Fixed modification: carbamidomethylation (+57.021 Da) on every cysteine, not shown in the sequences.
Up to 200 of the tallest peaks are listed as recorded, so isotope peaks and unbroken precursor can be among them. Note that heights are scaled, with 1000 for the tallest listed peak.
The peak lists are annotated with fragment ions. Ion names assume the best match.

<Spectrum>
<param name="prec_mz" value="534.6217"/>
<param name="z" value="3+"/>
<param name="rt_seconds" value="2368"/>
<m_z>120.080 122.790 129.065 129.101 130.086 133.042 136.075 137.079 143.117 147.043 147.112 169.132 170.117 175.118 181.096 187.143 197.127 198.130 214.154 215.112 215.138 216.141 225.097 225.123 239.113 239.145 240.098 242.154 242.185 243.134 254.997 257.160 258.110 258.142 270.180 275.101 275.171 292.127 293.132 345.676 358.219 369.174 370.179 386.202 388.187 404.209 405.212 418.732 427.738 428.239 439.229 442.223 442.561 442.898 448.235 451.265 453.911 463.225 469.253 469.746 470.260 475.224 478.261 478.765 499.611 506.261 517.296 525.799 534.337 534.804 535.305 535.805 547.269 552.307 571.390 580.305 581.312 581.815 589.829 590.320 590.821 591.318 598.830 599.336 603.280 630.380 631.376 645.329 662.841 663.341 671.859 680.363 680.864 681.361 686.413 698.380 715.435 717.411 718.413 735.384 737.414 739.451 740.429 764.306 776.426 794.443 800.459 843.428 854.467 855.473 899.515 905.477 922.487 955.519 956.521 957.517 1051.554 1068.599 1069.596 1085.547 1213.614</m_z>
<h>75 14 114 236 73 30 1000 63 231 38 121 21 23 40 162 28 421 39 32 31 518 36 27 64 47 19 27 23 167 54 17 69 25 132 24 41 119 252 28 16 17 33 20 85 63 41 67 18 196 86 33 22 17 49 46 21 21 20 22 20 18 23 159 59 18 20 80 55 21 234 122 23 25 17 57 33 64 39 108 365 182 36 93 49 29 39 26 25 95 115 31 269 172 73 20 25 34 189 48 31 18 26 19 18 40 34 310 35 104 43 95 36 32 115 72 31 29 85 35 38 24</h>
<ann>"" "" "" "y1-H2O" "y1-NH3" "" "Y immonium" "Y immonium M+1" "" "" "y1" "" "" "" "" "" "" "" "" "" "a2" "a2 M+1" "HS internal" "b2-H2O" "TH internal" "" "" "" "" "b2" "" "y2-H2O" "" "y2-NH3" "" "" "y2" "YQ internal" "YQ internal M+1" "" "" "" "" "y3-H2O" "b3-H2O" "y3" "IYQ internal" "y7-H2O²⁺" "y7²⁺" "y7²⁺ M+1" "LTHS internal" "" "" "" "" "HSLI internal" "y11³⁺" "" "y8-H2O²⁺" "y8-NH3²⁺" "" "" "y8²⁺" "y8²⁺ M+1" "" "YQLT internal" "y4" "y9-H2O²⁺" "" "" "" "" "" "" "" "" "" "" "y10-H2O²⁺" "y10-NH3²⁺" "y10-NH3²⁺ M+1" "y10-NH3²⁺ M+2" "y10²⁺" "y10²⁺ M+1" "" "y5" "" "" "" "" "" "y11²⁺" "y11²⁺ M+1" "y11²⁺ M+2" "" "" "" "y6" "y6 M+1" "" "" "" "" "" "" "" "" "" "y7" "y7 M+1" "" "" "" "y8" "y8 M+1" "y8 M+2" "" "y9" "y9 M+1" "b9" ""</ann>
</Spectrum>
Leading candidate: EIYQLTHSLIEQK (0.99)
Monoisotopic mass: 1600.8461 Da; Matched intensity: 62%; Cleavages seen: 11 of 12; Protein match: Exocyst component Exo84 C-terminal domain-containing protein (exoc-8, Q95Q35); Location: 78-90; Species: Caenorhabditis elegans; Neutral mass: 1600.843 Da; Order not shown by the fragments: E1-I2

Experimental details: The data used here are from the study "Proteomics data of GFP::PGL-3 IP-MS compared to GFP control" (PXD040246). Organism(s): Caenorhabditis elegans. Conditions of this sample: material: embryos; treatment: heat stress (26 °C); extract: GFP-Trap immunoprecipitation. For digestion, trypsin was used. These are HCD spectra acquired on Orbitrap Exploris 480.